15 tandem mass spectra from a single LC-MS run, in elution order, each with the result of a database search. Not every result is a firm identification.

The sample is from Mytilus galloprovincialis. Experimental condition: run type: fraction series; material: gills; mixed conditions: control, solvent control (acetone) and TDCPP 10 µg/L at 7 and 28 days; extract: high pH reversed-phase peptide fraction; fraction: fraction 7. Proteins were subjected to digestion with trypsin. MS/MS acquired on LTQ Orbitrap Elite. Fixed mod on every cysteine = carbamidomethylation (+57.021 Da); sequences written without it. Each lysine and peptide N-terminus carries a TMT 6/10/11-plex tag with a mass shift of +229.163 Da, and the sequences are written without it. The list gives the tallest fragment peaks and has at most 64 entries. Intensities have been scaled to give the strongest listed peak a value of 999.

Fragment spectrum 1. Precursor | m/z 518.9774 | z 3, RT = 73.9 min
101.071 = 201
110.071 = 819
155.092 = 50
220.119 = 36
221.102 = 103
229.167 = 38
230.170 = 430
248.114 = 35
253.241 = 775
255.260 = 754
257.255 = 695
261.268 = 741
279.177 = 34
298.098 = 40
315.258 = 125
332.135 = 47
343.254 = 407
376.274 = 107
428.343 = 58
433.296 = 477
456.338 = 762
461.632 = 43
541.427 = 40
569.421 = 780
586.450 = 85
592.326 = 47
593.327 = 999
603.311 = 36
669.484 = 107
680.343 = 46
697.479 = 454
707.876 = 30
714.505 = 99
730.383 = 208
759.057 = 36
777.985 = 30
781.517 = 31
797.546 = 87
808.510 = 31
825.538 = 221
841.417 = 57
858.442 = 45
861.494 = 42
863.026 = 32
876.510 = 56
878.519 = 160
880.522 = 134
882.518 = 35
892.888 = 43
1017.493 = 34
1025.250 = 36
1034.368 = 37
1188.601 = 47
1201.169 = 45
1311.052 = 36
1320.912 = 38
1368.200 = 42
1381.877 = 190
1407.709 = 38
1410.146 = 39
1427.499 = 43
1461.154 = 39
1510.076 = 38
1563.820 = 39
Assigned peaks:
376.274,y1 +K
433.296,y2 +G
593.327,y3 +C
730.383,y4 +H
858.442,y5 +Q
343.254,b1 +I
456.338,b2 +I
569.421,b3 +L
697.479,b4 +Q
825.538,b5 +Q
841.417,y5-NH3
808.510,b5-NH3
315.258,a1
428.343,a2
541.427,a3
669.484,a4
797.546,a5
298.098,int HC
101.071,Q immonium
110.071,H immonium
230.170,whole tag
Ranked matches:
1. IILQQHCGK, 99%
Modifications: only the fixed ones; Backbone bonds with an ion: 8 of 8; From protein: LTD domain-containing protein (MGAL_10B025541, A0A8B6BUK4); Protein positions: 305-313

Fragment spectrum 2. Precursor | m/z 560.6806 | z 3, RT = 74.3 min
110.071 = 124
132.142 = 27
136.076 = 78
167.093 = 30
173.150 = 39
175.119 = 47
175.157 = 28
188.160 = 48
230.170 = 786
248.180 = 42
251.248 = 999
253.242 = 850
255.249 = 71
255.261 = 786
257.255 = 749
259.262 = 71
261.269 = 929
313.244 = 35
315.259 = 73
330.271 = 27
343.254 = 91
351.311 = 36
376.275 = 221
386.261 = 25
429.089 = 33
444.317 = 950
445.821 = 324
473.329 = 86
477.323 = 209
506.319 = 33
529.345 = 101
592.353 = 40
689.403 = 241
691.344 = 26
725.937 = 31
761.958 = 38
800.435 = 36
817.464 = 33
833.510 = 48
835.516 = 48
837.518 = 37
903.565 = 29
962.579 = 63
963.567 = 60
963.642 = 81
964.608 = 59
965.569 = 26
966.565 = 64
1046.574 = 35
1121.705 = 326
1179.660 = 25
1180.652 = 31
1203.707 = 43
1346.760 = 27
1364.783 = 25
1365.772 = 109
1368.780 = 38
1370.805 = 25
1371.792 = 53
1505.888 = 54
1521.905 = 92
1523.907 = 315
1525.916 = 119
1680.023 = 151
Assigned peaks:
376.275,y1 +K
477.323,y2 +T
592.353,y3 +D
689.403,y4 +P
817.464,y5 +Q
343.254,b1 +L
506.319,b2 +Y
1203.707,b6
800.435,y5-NH3
315.259,a1
1680.023,parent
136.076,Y immonium
230.170,whole tag
Ranked matches:
1. LYKQPDTK, 90%
Modifications: only the fixed ones; Backbone bonds with an ion: 7 of 7; From protein: Doublecortin domain-containing protein (MGAL_10B034924, A0A8B6HHC7); Protein positions: 678-685

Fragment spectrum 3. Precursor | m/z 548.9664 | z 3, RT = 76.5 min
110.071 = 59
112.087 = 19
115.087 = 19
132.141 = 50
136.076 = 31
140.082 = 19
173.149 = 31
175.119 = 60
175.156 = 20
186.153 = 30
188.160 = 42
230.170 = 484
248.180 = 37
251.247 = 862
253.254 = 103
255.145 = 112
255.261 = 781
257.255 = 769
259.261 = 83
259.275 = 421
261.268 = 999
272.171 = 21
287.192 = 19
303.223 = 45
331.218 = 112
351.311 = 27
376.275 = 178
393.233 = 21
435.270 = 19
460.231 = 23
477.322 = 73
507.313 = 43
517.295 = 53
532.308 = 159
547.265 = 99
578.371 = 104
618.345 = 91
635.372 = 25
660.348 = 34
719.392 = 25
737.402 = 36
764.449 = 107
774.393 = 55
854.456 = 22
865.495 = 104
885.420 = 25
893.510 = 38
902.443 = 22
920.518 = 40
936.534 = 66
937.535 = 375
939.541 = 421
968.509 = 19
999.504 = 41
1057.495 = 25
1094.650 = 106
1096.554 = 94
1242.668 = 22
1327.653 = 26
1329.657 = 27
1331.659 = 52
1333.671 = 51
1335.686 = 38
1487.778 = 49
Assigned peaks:
175.119,y1 +R
272.171,y2 +P
460.231,y4 +GM
547.265,y5 +S
660.348,y6 +I
774.393,y7 +N
902.443,y8 +Q
999.504,y9 +P
1096.554,y10 +P
393.233,b1 +Y
1242.668,b9
255.145,y2-NH3
885.420,y8-NH3
532.308,b2-NH3
968.509,b6-NH3
112.087,R-NH3 immonium
136.076,Y immonium
230.170,whole tag
Ranked matches:
1. YRPPQNISGMPR, 90%
Modifications: only the fixed ones; Backbone bonds with an ion: 11 of 11; From protein: Uncharacterized protein (MGAL_10B060904, A0A8B6ECQ5); Protein positions: 328-339

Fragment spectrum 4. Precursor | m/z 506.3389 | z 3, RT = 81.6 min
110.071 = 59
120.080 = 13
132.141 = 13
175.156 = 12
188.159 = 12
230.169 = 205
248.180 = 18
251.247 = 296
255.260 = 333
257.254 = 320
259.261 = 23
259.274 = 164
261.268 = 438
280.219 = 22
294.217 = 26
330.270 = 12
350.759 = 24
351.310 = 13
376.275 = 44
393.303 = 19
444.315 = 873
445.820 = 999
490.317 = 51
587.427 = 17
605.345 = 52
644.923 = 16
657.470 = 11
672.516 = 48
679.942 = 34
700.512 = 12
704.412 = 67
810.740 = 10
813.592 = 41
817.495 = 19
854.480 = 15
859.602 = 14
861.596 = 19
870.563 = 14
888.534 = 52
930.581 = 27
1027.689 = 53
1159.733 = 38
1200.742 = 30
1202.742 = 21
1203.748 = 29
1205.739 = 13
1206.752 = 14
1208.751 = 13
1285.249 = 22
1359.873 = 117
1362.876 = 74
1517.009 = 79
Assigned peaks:
376.275,y1 +K
490.317,y2 +N
605.345,y3 +D
704.412,y4 +V
817.495,y5 +I
930.581,y6 +L
587.427,b1 +K
294.217,b1++
700.512,b2 +L
350.759,b2++
813.592,b3 +I
1027.689,b5 +VD
672.516,a2
1517.009,parent
230.169,whole tag
Ranked matches:
1. KLIVDNK, 80%
2. KLLVDNK, 5%
The I/L forms fit the peaks equally well.

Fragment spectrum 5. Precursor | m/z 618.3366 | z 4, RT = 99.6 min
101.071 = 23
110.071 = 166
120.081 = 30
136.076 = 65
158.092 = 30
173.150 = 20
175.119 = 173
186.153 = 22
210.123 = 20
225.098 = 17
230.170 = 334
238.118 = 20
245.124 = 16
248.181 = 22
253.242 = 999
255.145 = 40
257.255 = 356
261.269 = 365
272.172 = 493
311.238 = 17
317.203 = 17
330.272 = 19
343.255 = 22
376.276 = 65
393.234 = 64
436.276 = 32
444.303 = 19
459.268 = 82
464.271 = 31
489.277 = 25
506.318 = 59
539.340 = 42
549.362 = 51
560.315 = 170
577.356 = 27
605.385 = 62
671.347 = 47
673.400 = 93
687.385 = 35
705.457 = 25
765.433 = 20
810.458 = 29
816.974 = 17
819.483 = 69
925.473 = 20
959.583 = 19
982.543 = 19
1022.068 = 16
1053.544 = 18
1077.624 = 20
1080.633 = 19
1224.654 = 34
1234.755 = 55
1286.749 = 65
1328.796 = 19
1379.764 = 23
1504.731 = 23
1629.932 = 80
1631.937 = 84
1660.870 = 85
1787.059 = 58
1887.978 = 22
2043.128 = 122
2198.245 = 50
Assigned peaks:
175.119,y1 +R
489.277,y4 +NIS
560.315,y5 +A
673.400,y6 +I
810.458,y7 +H
1053.544,y9 +QD
343.255,b1 +L
444.303,b2 +T
687.385,b4 +QD
1286.749,b7 +KQN
1660.870,b10 +MQD
158.092,y1-NH3
245.124,y2-NH3
101.071,Q immonium
110.071,H immonium
230.170,whole tag
Ranked matches:
1. LTQDKQNMQDHIANISR, 99%
Modifications: only the fixed ones; Backbone bonds with an ion: 10 of 16; From protein: Rootletin (MGAL_10B000947, A0A8B6DRF6); Protein positions: 165-181

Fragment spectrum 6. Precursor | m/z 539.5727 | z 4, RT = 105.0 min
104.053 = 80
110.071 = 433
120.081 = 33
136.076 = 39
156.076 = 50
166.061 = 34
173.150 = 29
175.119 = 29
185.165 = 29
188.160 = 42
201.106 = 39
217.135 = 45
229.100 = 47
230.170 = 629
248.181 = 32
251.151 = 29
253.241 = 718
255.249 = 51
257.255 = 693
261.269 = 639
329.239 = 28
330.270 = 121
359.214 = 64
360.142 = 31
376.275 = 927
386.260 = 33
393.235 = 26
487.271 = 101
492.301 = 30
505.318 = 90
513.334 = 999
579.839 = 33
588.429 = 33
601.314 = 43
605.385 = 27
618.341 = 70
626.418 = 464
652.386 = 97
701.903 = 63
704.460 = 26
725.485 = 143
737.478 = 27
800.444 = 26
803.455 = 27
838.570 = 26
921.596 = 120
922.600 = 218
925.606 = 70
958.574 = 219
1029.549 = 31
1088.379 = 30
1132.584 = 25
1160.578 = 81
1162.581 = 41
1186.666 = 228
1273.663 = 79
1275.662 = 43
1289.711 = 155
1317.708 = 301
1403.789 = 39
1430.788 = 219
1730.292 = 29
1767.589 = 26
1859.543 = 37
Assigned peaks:
376.275,y1 +K
513.334,y2 +H
626.418,y3 +I
725.485,y4 +V
838.570,y5 +L
359.214,b1 +E
487.271,b2 +Q
601.314,b3 +N
958.574,b4 +K
1186.666,b6 +PM
1317.708,b7 +M
1430.788,b8 +L
1289.711,a7
201.106,int PM-CO
229.100,int PM
251.151,int IH
360.142,int PMM
104.053,M immonium
110.071,H immonium
230.170,whole tag
Ranked matches:
1. EQNKPMMLVIHK, 99%
Modifications: only the fixed ones; Backbone bonds with an ion: 10 of 11

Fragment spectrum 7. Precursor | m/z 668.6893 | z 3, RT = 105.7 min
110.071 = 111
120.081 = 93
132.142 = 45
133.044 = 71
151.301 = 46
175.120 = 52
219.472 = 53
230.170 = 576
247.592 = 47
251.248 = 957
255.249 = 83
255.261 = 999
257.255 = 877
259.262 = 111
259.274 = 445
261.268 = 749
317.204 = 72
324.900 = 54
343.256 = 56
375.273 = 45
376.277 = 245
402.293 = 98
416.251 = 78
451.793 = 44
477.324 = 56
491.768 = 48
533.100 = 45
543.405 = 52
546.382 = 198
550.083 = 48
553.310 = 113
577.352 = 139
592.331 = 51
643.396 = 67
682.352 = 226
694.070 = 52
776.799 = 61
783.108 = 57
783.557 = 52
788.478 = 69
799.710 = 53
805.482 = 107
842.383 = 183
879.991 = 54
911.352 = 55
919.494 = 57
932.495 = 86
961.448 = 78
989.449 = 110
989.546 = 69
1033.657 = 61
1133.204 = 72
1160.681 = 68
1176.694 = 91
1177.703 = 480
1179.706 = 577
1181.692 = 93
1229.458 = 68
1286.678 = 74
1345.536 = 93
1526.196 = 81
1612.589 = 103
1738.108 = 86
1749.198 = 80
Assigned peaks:
376.277,y1 +K
546.382,y3 +GL
788.478,y5 +NQ
416.251,b1 +W
553.310,b2 +H
682.352,b3 +E
842.383,b4 +C
989.449,b5 +F
110.071,H immonium
120.081,F immonium
133.044,C(cam) immonium
230.170,whole tag
Ranked matches:
1. WHECFVQNQGLK, 90%
Modifications: only the fixed ones; Backbone bonds with an ion: 8 of 11; From protein: Intraflagellar transport protein 22 homolog (MGAL_10B054793, A0A8B6GVU7); Protein positions: 102-113

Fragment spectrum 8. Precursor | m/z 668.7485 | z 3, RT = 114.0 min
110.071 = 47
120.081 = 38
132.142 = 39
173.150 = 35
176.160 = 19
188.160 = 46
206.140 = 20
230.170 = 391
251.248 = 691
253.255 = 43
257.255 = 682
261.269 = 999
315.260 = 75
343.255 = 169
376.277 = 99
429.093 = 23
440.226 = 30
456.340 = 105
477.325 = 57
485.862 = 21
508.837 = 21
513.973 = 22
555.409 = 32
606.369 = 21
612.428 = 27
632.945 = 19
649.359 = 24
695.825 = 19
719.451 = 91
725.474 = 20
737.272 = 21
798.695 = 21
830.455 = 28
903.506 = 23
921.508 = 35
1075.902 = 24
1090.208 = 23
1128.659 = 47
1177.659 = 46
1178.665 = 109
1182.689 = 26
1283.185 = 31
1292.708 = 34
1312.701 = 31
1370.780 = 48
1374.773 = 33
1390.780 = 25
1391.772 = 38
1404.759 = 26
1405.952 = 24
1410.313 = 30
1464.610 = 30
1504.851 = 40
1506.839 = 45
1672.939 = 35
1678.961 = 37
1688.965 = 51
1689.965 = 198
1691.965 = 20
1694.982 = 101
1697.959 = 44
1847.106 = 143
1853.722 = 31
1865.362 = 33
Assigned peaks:
376.277,y1 +K
477.325,y2 +T
606.369,y3 +E
719.451,y4 +L
921.508,y6 +SD
343.255,b1 +L
456.340,b2 +L
555.409,b3 +V
612.428,b4 +G
903.506,y6-H2O
315.260,a1
230.170,whole tag
Ranked matches:
1. LLVGNKSDLETK, 90%
Modifications: only the fixed ones; Backbone bonds with an ion: 9 of 11; From protein: Ras-related protein Rab-1A (MGAL_10B072540, A0A8B6HND2); Protein positions: 110-121

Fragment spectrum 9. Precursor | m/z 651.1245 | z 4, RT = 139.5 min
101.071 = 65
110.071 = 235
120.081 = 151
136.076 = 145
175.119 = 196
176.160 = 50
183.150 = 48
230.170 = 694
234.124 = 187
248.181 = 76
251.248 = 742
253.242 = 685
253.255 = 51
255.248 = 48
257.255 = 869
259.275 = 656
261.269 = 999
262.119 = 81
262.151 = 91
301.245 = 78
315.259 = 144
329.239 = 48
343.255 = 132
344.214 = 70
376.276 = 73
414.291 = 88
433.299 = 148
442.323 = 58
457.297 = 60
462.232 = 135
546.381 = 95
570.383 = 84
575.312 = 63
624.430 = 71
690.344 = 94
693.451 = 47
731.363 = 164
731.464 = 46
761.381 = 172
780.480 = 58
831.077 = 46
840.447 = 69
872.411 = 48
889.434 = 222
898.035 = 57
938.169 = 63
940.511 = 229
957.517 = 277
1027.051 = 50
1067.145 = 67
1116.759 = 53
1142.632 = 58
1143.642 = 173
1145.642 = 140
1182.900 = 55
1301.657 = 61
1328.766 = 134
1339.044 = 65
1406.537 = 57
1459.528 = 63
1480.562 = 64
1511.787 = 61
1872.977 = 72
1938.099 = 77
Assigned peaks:
175.119,y1 +R
262.151,y2 +S
462.232,y4 +AE
575.312,y5 +I
690.344,y6 +D
761.381,y7 +A
889.434,y8 +Q
329.239,b1 +V
872.411,y8-NH3
301.245,a1
101.071,Q immonium
120.081,F immonium
230.170,whole tag
Ranked matches:
1. VAFGKPLAAQGTIQADIAESR, 90%
Modifications: only the fixed ones; Backbone bonds with an ion: 8 of 20; From protein: Acyl-CoA dehydrogenase family member 10 (MGAL_10B045120, A0A8B6H501); Protein positions: 316-336

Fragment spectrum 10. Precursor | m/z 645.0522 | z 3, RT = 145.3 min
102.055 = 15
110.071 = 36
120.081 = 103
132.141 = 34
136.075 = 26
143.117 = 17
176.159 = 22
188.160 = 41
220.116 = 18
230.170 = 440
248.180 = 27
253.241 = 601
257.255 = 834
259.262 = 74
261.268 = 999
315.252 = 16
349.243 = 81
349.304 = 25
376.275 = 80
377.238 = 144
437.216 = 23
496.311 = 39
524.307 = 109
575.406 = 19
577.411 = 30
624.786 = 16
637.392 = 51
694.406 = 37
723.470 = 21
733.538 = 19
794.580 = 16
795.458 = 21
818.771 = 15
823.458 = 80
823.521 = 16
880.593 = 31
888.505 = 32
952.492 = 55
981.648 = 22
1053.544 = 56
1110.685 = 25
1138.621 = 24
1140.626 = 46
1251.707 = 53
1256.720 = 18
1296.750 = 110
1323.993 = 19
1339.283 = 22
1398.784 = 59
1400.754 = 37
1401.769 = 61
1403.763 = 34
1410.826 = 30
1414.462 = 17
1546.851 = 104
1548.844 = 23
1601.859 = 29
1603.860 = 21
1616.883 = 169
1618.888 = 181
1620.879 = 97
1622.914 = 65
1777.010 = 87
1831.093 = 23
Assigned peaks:
376.275,y1 +K
733.538,y2 +K
880.593,y3 +F
981.648,y4 +T
1110.685,y5 +E
1296.750,y7 +GE
377.238,b1 +F
524.307,b2 +F
637.392,b3 +L
694.406,b4 +G
823.458,b5 +E
952.492,b6 +E
1053.544,b7 +T
349.243,a1
496.311,a2
795.458,a5
102.055,E immonium
120.081,F immonium
230.170,whole tag
Ranked matches:
1. FFLGEETFKK, 99%
Modifications: only the fixed ones; Backbone bonds with an ion: 9 of 9; From protein: Aminopeptidase (MGAL_10B092216A, A0A8B6HNS1); Protein positions: 464-473

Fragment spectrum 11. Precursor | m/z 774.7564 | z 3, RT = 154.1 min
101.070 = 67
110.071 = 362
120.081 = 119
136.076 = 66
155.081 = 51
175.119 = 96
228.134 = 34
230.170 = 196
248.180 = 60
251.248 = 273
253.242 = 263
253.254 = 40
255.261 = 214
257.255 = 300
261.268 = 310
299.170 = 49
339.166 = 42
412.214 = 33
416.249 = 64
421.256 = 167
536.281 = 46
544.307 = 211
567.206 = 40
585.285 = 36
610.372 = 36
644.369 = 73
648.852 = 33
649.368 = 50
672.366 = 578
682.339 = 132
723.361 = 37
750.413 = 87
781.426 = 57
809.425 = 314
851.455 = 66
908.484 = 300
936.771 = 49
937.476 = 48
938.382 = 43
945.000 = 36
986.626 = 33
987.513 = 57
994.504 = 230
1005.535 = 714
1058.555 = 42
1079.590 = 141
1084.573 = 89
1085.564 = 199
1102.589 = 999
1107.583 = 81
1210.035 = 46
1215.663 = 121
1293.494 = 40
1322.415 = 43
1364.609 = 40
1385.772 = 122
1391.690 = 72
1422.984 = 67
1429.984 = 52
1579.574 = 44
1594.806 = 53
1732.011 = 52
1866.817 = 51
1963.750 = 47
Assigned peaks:
175.119,y1 +R
421.256,y3 +VF
536.281,y4 +D
649.368,y5 +I
750.413,y6 +T
851.455,y7 +T
908.484,y8 +G
1005.535,y9 +P
1102.589,y10 +P
1215.663,y11 +L
1385.772,y13 +GL
416.249,b1 +W
544.307,b2 +Q
672.366,b3 +Q
809.425,b4 +H
937.476,b5 +Q
994.504,b6 +G
1107.583,b7 +L
1084.573,y10-H2O
1085.564,y10-NH3
945.000,y17-H2O++
644.369,a3
781.426,a4
1079.590,a7
155.081,int PG
299.170,int QGL
585.285,int PGTTID
101.070,Q immonium
110.071,H immonium
120.081,F immonium
230.170,whole tag
Ranked matches:
1. WQQHQGLLPPGTTIDVFR, 99%
Modifications: only the fixed ones; Backbone bonds with an ion: 16 of 17; From protein: WD40 repeat-containing protein SMU1 (MGAL_10B051320, A0A8B6H1G0); Protein positions: 171-188

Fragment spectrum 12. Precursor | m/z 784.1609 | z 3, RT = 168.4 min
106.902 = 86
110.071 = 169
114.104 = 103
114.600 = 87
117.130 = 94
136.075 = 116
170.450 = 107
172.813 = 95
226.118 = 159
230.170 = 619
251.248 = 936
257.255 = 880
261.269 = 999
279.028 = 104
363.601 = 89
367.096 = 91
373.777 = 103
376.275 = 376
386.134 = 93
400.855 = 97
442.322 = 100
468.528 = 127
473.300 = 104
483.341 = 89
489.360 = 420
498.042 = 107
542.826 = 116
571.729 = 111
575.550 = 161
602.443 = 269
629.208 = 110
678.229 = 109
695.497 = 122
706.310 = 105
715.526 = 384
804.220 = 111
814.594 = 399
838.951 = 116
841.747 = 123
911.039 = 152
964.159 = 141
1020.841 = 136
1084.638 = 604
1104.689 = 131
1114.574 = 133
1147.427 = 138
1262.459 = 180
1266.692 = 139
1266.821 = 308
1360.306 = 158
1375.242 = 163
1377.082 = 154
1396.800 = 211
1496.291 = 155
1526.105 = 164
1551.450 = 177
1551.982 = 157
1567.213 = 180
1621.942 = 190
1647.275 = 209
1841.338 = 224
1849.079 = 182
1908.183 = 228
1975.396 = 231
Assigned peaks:
376.275,y1 +K
489.360,y2 +L
602.443,y3 +I
715.526,y4 +L
814.594,y5 +V
1266.821,y9
1084.638,b6
542.826,b6++
230.170,whole tag
Ranked matches:
1. LKDGPDPQNIVLILK, 90%
Modifications: only the fixed ones; Backbone bonds with an ion: 6 of 14; From protein: DnaJ homolog subfamily C member 13 (MGAL_10B074918, A0A8B6FD54); Protein positions: 376-390

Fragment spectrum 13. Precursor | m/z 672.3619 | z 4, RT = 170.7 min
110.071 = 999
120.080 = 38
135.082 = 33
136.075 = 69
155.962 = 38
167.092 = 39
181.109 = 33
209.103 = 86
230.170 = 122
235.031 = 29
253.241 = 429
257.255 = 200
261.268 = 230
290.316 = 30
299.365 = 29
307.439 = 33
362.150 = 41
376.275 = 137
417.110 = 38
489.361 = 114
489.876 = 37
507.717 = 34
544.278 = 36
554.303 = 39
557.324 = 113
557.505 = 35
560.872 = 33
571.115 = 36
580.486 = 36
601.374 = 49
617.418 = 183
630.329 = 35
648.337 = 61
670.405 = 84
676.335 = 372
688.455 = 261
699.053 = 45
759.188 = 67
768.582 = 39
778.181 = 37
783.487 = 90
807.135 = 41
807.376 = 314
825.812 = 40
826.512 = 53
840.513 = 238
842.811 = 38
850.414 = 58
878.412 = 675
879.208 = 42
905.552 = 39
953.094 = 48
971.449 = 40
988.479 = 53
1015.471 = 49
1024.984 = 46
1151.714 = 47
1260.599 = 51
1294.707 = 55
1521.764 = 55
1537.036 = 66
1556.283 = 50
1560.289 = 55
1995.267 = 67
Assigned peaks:
376.275,y1 +K
489.361,y2 +L
617.418,y3 +Q
688.455,y4 +A
676.335,b4
807.376,b5 +M
878.412,b6 +A
1015.471,b7 +H
648.337,a4
850.414,a6
181.109,int AH-CO
209.103,int AH
110.071,H immonium
136.075,Y immonium
230.170,whole tag
Ranked matches:
1. TESEMAHLYSLLDAAHAQLK, 90%
Modifications: only the fixed ones; Backbone bonds with an ion: 8 of 19

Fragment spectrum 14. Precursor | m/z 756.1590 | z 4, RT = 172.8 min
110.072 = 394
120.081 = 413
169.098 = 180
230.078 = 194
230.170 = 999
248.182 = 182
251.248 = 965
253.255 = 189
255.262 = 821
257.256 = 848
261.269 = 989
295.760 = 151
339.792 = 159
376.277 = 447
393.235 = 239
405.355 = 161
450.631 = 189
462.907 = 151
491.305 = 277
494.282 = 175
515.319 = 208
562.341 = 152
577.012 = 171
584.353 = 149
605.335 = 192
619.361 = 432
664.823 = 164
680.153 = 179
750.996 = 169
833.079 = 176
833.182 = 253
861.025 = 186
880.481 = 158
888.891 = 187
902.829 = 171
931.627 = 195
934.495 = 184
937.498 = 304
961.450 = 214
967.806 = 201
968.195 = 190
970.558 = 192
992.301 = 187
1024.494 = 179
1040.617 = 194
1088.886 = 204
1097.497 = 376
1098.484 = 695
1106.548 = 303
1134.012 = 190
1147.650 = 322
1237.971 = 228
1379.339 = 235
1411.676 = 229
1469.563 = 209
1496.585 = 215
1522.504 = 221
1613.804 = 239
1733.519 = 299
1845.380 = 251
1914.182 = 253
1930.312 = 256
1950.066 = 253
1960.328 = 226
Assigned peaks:
376.277,y1 +K
491.305,y2 +D
562.341,y3 +A
619.361,y4 +G
880.481,y6 +NF
937.498,y7 +G
605.335,b3 +HTH
934.495,b6 +LES
110.072,H immonium
120.081,F immonium
230.170,whole tag
Ranked matches:
1. HTHLESVLQIGNDLINAGNFGADK, 90%
Modifications: only the fixed ones; Backbone bonds with an ion: 8 of 23

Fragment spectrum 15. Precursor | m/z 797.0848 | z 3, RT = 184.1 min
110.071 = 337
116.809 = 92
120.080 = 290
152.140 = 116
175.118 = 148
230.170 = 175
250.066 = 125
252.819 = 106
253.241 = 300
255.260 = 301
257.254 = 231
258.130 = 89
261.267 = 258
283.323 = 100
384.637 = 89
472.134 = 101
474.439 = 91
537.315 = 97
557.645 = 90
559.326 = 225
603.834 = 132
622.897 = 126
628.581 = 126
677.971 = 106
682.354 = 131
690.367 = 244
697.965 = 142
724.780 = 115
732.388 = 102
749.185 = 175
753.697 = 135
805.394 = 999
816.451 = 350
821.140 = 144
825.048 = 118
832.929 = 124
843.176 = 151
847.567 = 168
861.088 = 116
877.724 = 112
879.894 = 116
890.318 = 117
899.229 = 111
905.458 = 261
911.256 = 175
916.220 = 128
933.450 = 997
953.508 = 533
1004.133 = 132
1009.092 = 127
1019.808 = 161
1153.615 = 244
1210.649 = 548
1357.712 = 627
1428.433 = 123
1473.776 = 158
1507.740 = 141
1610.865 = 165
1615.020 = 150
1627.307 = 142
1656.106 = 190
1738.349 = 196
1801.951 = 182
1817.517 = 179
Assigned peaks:
175.118,y1 +R
816.451,y7
953.508,y8 +H
1153.615,y10 +SL
1210.649,y11 +G
1357.712,y12 +F
559.326,b3 +ELS
690.367,b4 +M
805.394,b5 +D
933.450,b6 +Q
905.458,a6
110.071,H immonium
120.080,F immonium
230.170,whole tag
Ranked matches:
1. ELSMDQVFGSLHEQLTGIR, 99%
Modifications: only the fixed ones; Backbone bonds with an ion: 10 of 18; From protein: Golgin subfamily B member 1 (MGAL_10B045670, A0A8B6HSS0); Protein positions: 174-192